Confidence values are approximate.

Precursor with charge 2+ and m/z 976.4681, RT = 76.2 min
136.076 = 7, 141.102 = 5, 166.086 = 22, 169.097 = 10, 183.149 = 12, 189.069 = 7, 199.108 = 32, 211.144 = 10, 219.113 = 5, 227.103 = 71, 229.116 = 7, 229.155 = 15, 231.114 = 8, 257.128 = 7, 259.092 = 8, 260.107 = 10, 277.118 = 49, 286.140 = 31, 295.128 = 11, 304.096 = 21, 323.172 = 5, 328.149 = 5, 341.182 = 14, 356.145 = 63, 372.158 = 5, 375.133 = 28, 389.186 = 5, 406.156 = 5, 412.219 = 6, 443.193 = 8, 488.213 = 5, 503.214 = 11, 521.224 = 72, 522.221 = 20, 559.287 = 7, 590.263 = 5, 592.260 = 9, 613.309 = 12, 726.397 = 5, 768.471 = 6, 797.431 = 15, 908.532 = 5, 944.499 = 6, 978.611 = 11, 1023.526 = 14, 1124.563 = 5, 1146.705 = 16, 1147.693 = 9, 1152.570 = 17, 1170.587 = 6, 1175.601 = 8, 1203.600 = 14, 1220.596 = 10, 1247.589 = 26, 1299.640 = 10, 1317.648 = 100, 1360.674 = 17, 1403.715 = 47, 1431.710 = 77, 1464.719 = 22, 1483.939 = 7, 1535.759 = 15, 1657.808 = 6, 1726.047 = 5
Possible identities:
* LDGMAFPPRFDLAPEEF [near certain]
Modifications: none
Precursor error: +1.6 ppm
Matched intensity: 74%
Cleavages seen: 11 of 16
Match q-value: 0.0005
Protein's organism: Hermetia illucens
Order taken from the database: L1-D2, P8-D11, P14-E15
Matched peaks:
  166.086 y1
  295.128 y2
  521.224 y4
  592.260 y5
  1220.596 y10
  1317.648 y11
  1464.719 y12
  1535.759 y13
  229.116 b2
  286.140 b3
  488.213 b5
  1247.589 b11
  1360.674 b12
  1431.710 b13
  1657.808 b15
  277.118 y2-H2O
  503.214 y4-H2O
  1299.640 y11-H2O
  1403.715 a13
  141.102 AP-CO internal
  169.097 AP internal
  189.069 GM internal
  199.108 PE-CO internal
  219.113 AF internal
  227.103 PE internal
  259.092 EE internal
  260.107 GMA internal
  304.096 DGM internal
  356.145 PEE internal
  375.133 DGMA internal
  613.309 PPRFD internal
  726.397 PPRFDL internal

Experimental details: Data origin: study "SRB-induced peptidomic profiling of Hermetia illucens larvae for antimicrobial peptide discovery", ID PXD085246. Sample: Hermetia illucens. The peptides went into the measurement without being digested by a protease. Data were collected with HCD fragmentation on Q Exactive HF-X.